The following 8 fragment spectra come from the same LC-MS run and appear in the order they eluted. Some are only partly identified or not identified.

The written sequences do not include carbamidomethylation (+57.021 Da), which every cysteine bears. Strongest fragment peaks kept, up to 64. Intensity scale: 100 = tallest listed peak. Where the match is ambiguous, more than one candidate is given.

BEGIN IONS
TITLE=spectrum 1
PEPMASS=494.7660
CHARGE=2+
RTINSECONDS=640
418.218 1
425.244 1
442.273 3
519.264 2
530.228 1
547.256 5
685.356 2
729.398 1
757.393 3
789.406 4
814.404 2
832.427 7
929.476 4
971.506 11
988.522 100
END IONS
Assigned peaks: y4+ 442.27 | y6+ +NE 685.36 | y7+ +F 832.43 | b3+ +RFN 418.22 | b4+ +E 547.26 | b6+ +PL 757.39 | b7+ +G 814.40 | y4-NH3+ 425.24 | b4-NH3+ 530.23 | a4+ 519.26 | a6+ 729.40 | precursor+ 988.52
Plausible peptides:
1. RFNEPLGR	0.95
Elemental formula: C43H69N15O12 | Calculated monoisotopic mass: 987.5250 Da | Protein: Uncharacterized protein (PDIGIT_LOCUS10659, A0A9W4UJW8)

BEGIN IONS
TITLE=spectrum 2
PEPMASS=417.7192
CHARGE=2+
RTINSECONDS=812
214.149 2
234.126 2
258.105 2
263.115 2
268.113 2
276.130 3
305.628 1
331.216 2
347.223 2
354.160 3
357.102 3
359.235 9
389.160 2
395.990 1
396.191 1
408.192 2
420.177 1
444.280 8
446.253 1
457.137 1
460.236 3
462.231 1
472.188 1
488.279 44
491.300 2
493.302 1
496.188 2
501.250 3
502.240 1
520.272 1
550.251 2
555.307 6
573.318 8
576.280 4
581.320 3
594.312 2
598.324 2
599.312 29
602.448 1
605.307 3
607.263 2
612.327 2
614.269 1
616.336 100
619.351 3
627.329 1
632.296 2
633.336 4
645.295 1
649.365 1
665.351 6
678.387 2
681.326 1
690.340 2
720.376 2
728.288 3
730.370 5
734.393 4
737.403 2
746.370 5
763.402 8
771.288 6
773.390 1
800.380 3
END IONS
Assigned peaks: y3+ +LAR 359.24 | y4+ +E 488.28 | y5+ +Q 616.34 | y6+ +F 763.40 | y5-H2O+ 598.32 | y5-NH3+ 599.31 | y6-NH3+ 746.37
Plausible peptides:
1. AFQELAR	0.55

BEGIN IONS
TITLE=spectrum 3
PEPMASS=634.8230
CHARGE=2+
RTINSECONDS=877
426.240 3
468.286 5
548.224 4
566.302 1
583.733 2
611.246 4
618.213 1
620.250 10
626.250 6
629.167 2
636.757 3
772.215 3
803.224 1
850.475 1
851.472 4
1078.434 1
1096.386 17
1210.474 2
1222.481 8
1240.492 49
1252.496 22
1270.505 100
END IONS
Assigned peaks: none
Plausible peptides: unidentified

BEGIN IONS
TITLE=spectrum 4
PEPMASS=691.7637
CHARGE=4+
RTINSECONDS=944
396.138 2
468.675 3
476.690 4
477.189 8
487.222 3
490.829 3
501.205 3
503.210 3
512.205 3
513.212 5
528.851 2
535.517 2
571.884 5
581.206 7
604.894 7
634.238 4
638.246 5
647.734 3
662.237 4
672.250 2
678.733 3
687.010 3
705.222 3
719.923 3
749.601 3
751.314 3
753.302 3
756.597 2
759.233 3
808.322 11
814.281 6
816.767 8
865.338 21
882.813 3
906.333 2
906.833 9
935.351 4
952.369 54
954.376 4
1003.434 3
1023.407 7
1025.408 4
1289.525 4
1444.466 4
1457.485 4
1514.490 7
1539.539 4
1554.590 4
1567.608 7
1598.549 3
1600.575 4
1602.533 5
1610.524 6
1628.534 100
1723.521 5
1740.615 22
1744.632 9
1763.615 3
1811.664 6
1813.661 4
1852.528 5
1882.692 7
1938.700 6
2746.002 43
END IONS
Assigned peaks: none
Plausible peptides: unknown

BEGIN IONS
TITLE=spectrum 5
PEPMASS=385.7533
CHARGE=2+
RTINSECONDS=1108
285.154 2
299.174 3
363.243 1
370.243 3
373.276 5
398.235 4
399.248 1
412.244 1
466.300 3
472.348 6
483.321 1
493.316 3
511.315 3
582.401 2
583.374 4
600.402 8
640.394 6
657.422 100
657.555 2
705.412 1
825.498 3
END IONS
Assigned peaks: y3+ +LLK 373.28 | y4+ +V 472.35 | y5+ +Q 600.40 | y6+ +G 657.42 | b4+ 398.24 | b5+ +L 511.32 | y5-NH3+ 583.37 | y6-NH3+ 640.39 | a4+ 370.24 | a5+ 483.32 | internal-GQV 285.15
Plausible peptides:
1. LGQVLLK	0.95
Elemental formula: C36H67N9O9 | Calculated monoisotopic mass: 769.5062 Da | Protein: Small nuclear ribonucleoprotein E (PDIGIT_LOCUS10302, A0A9W4UIH6)

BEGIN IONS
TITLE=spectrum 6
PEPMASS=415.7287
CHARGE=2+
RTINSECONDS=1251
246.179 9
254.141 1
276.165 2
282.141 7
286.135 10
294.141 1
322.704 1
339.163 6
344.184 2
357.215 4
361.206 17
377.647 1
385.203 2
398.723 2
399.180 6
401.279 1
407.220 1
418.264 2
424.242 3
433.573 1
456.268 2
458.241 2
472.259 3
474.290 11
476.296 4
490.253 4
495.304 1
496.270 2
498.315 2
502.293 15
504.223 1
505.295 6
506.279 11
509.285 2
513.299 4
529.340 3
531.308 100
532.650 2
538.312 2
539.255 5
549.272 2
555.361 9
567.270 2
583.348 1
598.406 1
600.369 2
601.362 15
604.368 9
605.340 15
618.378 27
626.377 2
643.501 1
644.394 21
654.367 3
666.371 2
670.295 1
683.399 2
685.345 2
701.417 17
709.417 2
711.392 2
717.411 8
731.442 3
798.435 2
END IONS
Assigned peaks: y2+ +VK 246.18 | y3+ +D 361.21 | y4+ +L 474.29 | y5+ +G 531.31 | y6+ +L 644.39 | y6++ 322.70 | y7+ +G 701.42 | y3-NH3+ 344.18 | y5-H2O+ 513.30 | y6-H2O+ 626.38 | y7-H2O+ 683.40 | b3-H2O+ 282.14 | b4-H2O+ 339.16 | b6-H2O+ 567.27 | precursor-NH3++ 407.22 | internal-GLDV 385.20
Plausible peptides:
1. EGLGLDVK	0.98
Elemental formula: C36H63N9O13 | Calculated monoisotopic mass: 829.4545 Da | Protein: SUI1 domain-containing protein (PDIGIT_LOCUS11993, A0A9W4XY14)

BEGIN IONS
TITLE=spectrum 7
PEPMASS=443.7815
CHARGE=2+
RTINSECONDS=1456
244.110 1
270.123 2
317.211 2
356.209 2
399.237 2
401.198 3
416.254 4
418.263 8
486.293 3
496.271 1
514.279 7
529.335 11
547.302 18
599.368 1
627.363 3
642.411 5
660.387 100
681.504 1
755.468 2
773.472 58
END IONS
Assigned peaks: y3+ +GIK 317.21 | y4+ +T 418.26 | y5+ +E 547.30 | y6+ +L 660.39 | y7+ +L 773.47 | b6+ 627.36 | y7-H2O+ 755.47 | a6+ 599.37 | internal-LETG 401.20
Plausible peptides:
1. ILLETGIK	0.98
Elemental formula: C41H75N9O12 | Calculated monoisotopic mass: 885.5535 Da | Protein: Trm112p-domain-containing protein (PDIGIT_LOCUS14772, A0A9W4URB6)

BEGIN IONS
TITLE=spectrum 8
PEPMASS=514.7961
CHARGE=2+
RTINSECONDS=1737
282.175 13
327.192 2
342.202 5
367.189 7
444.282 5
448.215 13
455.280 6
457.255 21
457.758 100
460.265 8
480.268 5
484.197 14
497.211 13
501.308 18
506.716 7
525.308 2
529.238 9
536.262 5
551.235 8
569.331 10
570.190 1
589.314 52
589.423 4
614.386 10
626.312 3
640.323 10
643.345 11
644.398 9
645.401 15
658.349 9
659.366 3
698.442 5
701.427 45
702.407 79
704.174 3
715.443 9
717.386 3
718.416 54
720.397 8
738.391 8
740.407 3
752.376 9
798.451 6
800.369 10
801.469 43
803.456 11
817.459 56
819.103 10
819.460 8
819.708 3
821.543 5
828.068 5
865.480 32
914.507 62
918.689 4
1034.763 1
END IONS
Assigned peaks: y5+ 589.31 | y6+ +L 702.41 | y7+ +V 801.47 | b5+ 569.33 | b7-NH3+ 752.38 | b8-NH3+ 865.48 | internal-VLE 342.20
Plausible peptides:
1. LNVLEEAIK	0.45

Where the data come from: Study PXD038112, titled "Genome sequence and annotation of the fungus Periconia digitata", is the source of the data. Organism of origin: Periconia digitata. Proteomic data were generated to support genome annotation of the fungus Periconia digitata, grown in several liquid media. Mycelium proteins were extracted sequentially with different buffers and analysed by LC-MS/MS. Recorded for this sample: strain: Y3 (CNCM I-4278); material: mycelium. Protease for the digest: trypsin. Mass spectrometer: timsTOF Pro.